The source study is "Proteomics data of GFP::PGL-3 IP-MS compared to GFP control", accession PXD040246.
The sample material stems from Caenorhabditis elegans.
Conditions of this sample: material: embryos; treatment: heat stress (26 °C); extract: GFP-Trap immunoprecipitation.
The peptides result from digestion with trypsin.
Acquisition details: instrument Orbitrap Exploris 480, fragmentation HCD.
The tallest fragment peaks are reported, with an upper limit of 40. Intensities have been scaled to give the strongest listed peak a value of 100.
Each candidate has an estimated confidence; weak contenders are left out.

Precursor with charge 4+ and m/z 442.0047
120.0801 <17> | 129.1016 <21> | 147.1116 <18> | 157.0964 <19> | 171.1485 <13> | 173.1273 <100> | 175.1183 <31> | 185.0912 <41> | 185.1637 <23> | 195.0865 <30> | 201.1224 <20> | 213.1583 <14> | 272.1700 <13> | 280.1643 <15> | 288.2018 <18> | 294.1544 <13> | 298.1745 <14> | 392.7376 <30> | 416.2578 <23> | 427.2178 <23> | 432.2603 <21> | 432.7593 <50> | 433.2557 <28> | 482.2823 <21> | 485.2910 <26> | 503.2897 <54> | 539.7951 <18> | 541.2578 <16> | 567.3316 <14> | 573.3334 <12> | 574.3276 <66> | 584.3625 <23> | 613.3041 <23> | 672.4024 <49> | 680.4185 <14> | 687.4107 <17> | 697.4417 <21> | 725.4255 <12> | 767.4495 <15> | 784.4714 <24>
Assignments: 173.1273 = a2; 175.1183 = y1; 201.1224 = b2; 288.2018 = y2; 294.1544 = int. GHV; 416.2578 = y3; 503.2897 = y4; 539.7951 = b10++; 574.3276 = y5; 687.4107 = y6
Peptide matches:
1. SLGHVVDKELIASQLR (confidence 0.90)
Mods: none | Elemental formula: C77H133N23O24 | Error: +0.2 ppm | Bond coverage: 7 of 15 | Source protein: UTP--glucose-1-phosphate uridylyltransferase (rml-1, Q9XUS5) | Protein positions: 106-121 | Species: Caenorhabditis elegans